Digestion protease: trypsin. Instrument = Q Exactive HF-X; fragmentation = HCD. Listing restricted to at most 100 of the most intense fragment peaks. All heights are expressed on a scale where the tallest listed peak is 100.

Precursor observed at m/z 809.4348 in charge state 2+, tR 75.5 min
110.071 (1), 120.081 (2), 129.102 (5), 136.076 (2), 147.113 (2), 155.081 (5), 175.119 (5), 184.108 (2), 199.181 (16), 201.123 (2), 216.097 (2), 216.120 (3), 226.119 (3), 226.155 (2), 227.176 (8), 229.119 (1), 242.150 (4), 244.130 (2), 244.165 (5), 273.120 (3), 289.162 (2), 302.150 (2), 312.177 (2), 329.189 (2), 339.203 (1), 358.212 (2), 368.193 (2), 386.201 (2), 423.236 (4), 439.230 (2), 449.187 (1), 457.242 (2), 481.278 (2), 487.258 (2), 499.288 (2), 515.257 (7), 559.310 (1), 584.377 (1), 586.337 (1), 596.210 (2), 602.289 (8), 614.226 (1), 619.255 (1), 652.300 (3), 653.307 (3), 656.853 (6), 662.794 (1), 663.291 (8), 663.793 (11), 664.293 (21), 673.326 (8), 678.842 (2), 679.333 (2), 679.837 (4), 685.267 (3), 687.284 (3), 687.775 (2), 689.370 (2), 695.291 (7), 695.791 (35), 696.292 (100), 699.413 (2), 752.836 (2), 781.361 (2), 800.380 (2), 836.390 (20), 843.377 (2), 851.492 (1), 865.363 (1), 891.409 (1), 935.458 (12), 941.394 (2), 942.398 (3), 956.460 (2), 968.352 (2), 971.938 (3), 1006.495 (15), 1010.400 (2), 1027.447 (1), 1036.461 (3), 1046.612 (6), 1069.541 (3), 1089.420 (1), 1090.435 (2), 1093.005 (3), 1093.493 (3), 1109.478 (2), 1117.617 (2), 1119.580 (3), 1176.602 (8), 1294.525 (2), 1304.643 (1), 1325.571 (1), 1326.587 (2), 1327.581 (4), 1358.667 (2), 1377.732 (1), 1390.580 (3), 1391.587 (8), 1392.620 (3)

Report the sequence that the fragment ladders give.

The neutral mass calculated from the precursor m/z 809.4348 and charge 2+ is 1616.855 Da.

Series: y; read from: C-terminus; start: water plus a proton (19.018):
y1 175.119: +156.101 = R
y2 289.162: +114.043 = N
y4 515.257: +226.095 = a gap that could be E + P
y5 602.289: +87.032 = S
y6 673.326: +71.037 = A
y7 836.390: +163.064 = Y
y8 935.458: +99.068 = V
y9 1006.495: +71.037 = A
y10 1119.580: +113.085 = L/I
y11 1176.602: +57.022 = G
Last y ion to MH+: 441.26 = a gap (residues unknown)

b series, reading in from the N-terminus, initial value a proton (1.007):
b2 227.176: +226.169 = perhaps L/I + L/I
b(n) 499.288: +272.112 = a gap (residues unknown)

b 227.176 plus y 1176.602 differs from the neutral mass plus two protons by 215.09 = a gap that could be N + T, or Q + S

Reading, N- to C-terminus: [226.169][215.09]GLAVYAS[226.095]NR (unresolved stretches are given as masses). Read L as L or I.

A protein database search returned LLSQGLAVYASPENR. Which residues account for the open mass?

226.169 Da is LL, whose residues add up to 226.168.
215.09 Da is SQ, whose residues add up to 215.091.
226.095 Da is PE, whose residues add up to 226.095.
Calculated mass 1616.852 Da; observed 1616.855 Da.

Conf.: 99%
Marked peaks: 175.119 y1; 289.162 y2; 515.257 y4; 602.289 y5; 673.326 y6; 836.390 y7; 935.458 y8; 1006.495 y9; 1119.580 y10; 1176.602 y11; 227.176 b2; 499.288 b5; 481.278 b5-H2O; 199.181 a2; 242.150 internal GLA; 273.120 internal SQG; 386.201 internal LSQG; 136.076 immonium Y